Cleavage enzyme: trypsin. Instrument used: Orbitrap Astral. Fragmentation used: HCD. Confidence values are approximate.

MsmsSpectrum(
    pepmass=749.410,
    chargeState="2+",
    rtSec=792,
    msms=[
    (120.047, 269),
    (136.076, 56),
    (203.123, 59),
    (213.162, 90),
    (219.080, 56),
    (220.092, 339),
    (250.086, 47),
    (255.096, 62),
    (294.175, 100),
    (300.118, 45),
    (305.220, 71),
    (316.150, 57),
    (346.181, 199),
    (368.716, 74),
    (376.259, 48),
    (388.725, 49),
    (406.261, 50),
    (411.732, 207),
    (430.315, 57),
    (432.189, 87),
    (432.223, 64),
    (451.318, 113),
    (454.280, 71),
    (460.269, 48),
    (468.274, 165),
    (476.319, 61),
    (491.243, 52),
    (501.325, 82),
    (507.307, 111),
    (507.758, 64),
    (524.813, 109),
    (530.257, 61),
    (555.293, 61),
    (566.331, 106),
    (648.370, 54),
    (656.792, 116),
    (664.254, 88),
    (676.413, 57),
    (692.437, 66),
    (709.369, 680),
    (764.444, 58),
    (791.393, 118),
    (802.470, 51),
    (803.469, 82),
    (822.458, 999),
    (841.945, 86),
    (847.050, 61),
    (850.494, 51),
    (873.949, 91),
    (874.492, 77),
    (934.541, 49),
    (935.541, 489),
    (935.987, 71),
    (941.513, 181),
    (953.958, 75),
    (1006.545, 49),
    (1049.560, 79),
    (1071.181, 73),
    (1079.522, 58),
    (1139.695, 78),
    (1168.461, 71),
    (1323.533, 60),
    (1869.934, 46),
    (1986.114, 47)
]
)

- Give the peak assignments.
  220.092 y2 | 316.150 internal SDL | 406.261 b1 | 432.189 y4-H2O | 507.307 b2 | 709.369 b4 | 822.458 b5 | 935.541 b6

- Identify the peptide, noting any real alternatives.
  1. [TMTpro]-TTSDLLLVMSN, near certain, 99%

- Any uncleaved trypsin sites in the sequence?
  None.

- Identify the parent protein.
  UTP--glucose-1-phosphate uridylyltransferase (UGP2, Q16851), residues 397 to 407.

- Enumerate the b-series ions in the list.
  b1, b2, b4, b5 and b6.